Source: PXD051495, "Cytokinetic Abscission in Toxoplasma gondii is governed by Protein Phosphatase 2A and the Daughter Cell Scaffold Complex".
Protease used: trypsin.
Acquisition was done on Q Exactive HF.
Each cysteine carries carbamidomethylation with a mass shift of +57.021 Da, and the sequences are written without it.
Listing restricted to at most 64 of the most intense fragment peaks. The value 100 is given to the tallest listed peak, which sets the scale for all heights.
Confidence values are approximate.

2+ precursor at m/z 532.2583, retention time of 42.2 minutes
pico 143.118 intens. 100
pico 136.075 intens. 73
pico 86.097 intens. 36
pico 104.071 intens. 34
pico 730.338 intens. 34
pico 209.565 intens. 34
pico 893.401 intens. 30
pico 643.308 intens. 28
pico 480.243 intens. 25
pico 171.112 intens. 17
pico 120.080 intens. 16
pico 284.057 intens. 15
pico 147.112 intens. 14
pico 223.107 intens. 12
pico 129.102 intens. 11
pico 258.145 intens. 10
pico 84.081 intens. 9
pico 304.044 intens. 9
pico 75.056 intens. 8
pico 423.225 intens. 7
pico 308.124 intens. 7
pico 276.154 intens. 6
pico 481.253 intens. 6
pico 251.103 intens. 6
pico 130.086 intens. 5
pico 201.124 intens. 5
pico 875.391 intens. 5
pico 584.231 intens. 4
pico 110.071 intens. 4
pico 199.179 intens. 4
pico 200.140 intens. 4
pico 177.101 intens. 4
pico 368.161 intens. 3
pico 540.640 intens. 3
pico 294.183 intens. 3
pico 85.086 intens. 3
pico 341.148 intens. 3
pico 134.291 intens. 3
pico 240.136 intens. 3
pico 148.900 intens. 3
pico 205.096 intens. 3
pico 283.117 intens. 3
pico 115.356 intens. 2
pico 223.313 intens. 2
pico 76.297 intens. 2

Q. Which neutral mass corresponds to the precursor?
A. 1062.502 Da, the result of (m/z minus 1.00728) times 2.

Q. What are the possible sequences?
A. GIYSYGFEK (99%)

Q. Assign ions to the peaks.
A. a2 (143.118); immonium Y (136.075); immonium L/I (86.097); y6 (730.338); y7 (893.401); y5 (643.308); y4 (480.243); b2 (171.112); immonium F (120.080); y1 (147.112); internal YS-CO (223.107); y1-H2O (129.102); y2-H2O (258.145); immonium K-NH3 (84.081); y3 (423.225); internal SYG (308.124); y2 (276.154); internal YS (251.103); y1-NH3 (130.086); y7-H2O (875.391); internal GF-CO (177.101); internal YGF (368.161); internal GF (205.096)

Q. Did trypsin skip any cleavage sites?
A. No missed cleavages.

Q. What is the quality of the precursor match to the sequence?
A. Theory gives m/z 532.2584; the error is then -0.2 ppm.